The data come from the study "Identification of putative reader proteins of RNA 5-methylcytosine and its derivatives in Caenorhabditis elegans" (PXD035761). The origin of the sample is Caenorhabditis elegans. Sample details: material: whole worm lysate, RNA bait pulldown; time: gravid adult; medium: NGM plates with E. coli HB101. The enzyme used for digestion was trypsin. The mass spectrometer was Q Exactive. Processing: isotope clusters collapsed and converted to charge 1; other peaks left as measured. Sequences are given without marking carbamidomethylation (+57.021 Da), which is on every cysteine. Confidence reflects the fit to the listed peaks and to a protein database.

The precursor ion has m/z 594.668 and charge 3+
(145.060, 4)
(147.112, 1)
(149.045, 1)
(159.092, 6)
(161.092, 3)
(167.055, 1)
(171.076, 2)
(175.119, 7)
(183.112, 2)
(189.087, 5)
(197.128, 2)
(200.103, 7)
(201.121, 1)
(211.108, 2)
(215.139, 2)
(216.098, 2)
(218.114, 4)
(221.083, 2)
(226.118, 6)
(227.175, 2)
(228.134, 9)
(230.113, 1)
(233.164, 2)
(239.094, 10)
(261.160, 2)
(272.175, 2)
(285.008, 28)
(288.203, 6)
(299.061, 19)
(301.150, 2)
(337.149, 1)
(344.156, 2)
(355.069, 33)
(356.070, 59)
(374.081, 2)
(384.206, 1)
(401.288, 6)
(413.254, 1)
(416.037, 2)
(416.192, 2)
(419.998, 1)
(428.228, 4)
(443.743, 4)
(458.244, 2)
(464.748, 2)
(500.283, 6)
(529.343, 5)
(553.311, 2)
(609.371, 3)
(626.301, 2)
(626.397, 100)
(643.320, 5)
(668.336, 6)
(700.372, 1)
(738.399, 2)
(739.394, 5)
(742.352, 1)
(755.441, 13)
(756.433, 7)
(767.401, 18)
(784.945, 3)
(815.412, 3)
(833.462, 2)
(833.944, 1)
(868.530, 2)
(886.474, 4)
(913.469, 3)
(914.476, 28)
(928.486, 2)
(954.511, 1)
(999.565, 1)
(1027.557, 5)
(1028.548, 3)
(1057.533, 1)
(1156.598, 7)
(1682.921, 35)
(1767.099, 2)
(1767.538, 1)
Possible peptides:
* VN(deam)GRPLEFLEPQILR [probable]
Monoisotopic mass: 1780.9836 Da; Matched intensity: 48%; Bond coverage: 10 of 14; Order not fixed by the main ion series: N2-R4, P5-E7
Annotated peaks: {"626.397": "y5", "1682.921": "y14", "914.476": "b8", "767.401": "b7", "755.441": "y6", "175.119": "y1", "1156.598": "b10", "288.203": "y2", "401.288": "y3", "226.118": "int. PQ", "739.394": "b13-NH3^2", "529.343": "y4", "1027.557": "b9", "886.474": "a8", "428.228": "b4", "609.371": "y5-NH3", "868.530": "y7", "261.160": "int. FL", "233.164": "int. FL-CO", "227.175": "int. IL", "999.565": "a9", "384.206": "b7^2"}